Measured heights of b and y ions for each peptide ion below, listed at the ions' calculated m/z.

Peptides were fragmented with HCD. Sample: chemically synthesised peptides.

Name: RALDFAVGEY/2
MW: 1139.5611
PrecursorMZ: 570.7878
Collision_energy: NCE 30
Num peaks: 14
182.081 100 y1
311.124 4 y2
337.685 9 b6^2
341.230 2 b3
368.145 12 y3
387.219 9 b7^2
415.730 6 b8^2
456.257 19 b4
467.214 4 y4
603.325 21 b5
674.362 94 b6
773.430 93 b7
830.452 60 b8
959.495 71 b9

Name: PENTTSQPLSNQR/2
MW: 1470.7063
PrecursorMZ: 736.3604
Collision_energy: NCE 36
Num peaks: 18
175.119 9 y1
227.103 37 b2
303.178 4 y2
341.146 25 b3
417.220 5 y3
442.193 7 b4
504.252 15 y4
543.241 2 b5
617.337 5 y5
630.273 2 b6
714.389 100 y6
758.332 2 b7
842.448 17 y7
929.480 45 y8
1030.528 35 y9
1131.575 17 y10
1245.618 25 y11
1374.661 8 y12

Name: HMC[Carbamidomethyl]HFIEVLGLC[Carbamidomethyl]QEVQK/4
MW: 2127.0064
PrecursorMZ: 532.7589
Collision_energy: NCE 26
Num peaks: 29
147.113 10 y1
275.171 5 y2
316.174 2 y5^2
357.136 3 b5^2
374.240 7 y3
396.189 15 y6^2
413.678 5 b6^2
446.555 1 b11^3
452.731 3 y7^2
478.199 51 b7^2
503.282 13 y4
527.734 53 b8^2
566.196 1 b4
584.276 17 b9^2
585.599 2 b14^3
612.786 100 b10^2
631.341 25 y5
669.328 10 b11^2
713.265 1 b5
749.344 2 b12^2
791.372 27 y6
813.373 1 b13^2
826.349 2 b6
877.894 3 b14^2
904.456 1 y7
955.391 4 b7
961.477 3 y8
1054.460 3 b8
1224.565 3 b10

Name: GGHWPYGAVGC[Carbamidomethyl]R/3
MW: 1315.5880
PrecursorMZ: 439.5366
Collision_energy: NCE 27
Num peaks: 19
175.119 7 y1
246.123 15 y4^2
252.109 9 b3
268.124 2 b5^2
281.642 1 y5^2
335.150 5 y2
349.656 1 b6^2
392.171 100 y3
413.685 4 b8^2
438.188 13 b4
463.219 1 b9^2
491.239 54 y4
535.241 10 b5
562.277 13 y5
619.298 52 y6
698.305 5 b6
755.326 10 b7
782.361 3 y7
826.363 25 b8

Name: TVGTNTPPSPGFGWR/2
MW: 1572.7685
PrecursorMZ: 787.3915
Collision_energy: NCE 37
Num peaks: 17
175.119 11 y1
201.123 19 b2
258.145 9 b3
418.220 3 y3
452.227 5 y8^2
473.235 2 b5
500.754 26 y9^2
565.288 3 y4
622.310 2 y5
719.362 26 y6
806.394 6 y7
903.447 40 y8
952.473 2 b10
1000.500 100 y9
1101.548 11 y10
1215.591 7 y11
1373.660 9 y13